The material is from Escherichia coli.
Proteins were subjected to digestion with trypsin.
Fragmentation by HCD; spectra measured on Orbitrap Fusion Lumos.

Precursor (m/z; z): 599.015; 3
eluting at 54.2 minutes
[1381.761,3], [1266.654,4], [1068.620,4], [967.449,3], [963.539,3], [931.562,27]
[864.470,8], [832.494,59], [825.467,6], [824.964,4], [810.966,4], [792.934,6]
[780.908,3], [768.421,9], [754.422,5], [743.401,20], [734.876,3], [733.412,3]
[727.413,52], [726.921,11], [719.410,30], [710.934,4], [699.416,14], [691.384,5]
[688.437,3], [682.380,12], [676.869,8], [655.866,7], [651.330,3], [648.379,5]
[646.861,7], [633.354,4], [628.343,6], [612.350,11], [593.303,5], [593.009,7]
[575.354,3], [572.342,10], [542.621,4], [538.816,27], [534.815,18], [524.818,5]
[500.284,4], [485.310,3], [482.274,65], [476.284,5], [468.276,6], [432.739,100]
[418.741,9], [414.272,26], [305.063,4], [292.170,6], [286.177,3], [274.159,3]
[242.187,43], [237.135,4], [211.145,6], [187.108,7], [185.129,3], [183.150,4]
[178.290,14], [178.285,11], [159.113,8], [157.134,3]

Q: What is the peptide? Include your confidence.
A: RLTEAGVHVIFSAPGLK (0.99)

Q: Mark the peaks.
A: 159.113 [y3²⁺ +GLK], 414.272 [y4 +P], 485.310 [y5 +A], 572.342 [y6 +S], 719.410 [y7 +F], 832.494 [y8 +I], 931.562 [y9 +V], 1068.620 [y10 +H], 534.815 [y10²⁺], 648.379 [y13²⁺ +AGV], 500.284 [b4], 628.343 [b6 +AG], 727.413 [b7 +V], 864.470 [b8 +H], 432.739 [b8²⁺], 963.539 [b9 +V], 482.274 [b9²⁺], 538.816 [b10²⁺ +I], 612.350 [b11²⁺ +F], 655.866 [b12²⁺ +S], 1381.761 [b13 +A], 691.384 [b13²⁺], 768.421 [b15²⁺ +PG], 824.964 [b16²⁺ +L], 242.187 [y2-H2O], 754.422 [y15-H2O²⁺], 810.966 [y16-H2O²⁺], 646.861 [b12-H2O²⁺], 682.380 [b13-H2O²⁺], 699.416 [a7], 593.009 [parent-H2O³⁺], 237.135 [VH internal], 825.467 [b16²⁺ iso1]